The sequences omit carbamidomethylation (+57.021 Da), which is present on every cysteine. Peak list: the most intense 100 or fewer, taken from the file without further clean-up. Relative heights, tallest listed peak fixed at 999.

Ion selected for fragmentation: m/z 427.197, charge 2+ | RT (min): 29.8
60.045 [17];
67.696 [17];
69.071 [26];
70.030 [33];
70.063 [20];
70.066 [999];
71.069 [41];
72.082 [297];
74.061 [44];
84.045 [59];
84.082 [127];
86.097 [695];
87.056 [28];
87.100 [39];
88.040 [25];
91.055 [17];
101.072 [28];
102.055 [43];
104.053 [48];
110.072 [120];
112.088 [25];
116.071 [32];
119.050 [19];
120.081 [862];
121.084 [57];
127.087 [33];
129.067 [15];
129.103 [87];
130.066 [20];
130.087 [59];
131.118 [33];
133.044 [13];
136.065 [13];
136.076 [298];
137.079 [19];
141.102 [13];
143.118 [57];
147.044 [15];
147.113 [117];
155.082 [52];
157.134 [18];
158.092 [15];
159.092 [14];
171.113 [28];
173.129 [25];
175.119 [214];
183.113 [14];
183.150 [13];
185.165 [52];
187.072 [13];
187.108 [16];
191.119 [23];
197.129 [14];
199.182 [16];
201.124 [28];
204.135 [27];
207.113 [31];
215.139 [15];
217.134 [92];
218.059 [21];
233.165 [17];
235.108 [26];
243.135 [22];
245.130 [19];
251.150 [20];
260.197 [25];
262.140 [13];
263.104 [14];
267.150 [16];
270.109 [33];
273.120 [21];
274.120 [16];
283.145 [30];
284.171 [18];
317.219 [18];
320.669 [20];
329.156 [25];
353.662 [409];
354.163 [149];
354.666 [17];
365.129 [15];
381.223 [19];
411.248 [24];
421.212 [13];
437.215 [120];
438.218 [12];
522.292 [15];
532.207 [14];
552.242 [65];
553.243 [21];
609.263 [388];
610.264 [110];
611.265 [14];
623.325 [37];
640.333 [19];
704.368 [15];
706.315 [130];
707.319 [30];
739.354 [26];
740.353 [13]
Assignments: 175.119 = y1 +R | 437.215 = y3 +FD | 552.242 = y4 +D | 609.263 = y5 +G | 706.315 = y6 +P | 353.662 = y6²⁺ | 245.130 = b2 +FP | 158.092 = y1-NH3 | 273.120 = y2-NH3 | 217.134 = a2 | 127.087 = int. PG-CO | 155.082 = int. PG | 235.108 = int. DF-CO | 263.104 = int. DF | 270.109 = int. PGD | 532.207 = int. PGDFD | 70.066 = P immonium | 88.040 = D immonium | 112.088 = R-NH3 immonium | 120.081 = F immonium | 71.069 = P immonium+i | 121.084 = F immonium+i | 354.163 = y6²⁺+i | 354.666 = y6²⁺+2i | 438.218 = y3+i | 553.243 = y4+i | 610.264 = y5+i | 611.265 = y5+2i | 707.319 = y6+i
Plausible peptides: {"FPGDFDR": "98%"}
Molecular formula: C39H52N10O12 | Calculated monoisotopic mass: 852.3766 Da | Matched intensity: 55% | Backbone bonds with an ion: 5 of 6 | Precursor neutral mass: 852.379 Da | Residues the ladder does not order: F5-D6

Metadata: Protein digestion was performed with trypsin. Peptides were fragmented with HCD.